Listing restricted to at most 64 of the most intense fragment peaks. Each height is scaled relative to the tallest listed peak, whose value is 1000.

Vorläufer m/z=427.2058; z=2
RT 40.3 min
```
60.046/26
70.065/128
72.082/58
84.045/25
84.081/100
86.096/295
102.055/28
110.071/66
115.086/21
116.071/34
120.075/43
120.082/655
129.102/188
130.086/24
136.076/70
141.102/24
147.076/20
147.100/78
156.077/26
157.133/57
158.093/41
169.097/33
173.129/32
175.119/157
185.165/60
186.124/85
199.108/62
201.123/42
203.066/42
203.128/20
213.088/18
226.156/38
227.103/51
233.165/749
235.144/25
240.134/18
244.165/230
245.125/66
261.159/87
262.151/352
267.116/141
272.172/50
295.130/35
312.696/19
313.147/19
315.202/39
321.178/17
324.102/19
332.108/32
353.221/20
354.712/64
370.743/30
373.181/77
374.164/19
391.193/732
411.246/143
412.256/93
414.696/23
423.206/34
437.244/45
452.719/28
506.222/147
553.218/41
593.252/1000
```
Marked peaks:
  593.252 y5
  233.165 a2
  391.193 y3
  120.082 F immonium
  262.151 y2
  86.096 L/I immonium
  175.119 y1
  506.222 y4
  261.159 b2
  373.181 y3-H2O
  245.125 y2-NH3
  201.123 int LS
  203.066 int SD
  158.093 y1-NH3
  332.108 int SDE
  173.129 int LS-CO
  102.055 E immonium
  84.045 E-H2O immonium
  374.164 y3-NH3
Peptide call: FLSDESR, very high, 98%
Mods: none
Monoisotopic mass: 852.3977 Da
Error: -0.8 ppm
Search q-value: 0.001
Neutral mass: 852.397 Da
Cleavage: one end was not made by the enzyme

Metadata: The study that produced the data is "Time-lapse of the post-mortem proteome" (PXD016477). Sample species: Mus musculus. Recorded for this sample: strain: CBB6F1; material: mandible (dentary); genotype: wild type; treatment: post-mortem at 21 °C; time: 24 h post-mortem. Proteolysis: trypsin. Instrument | Q Exactive.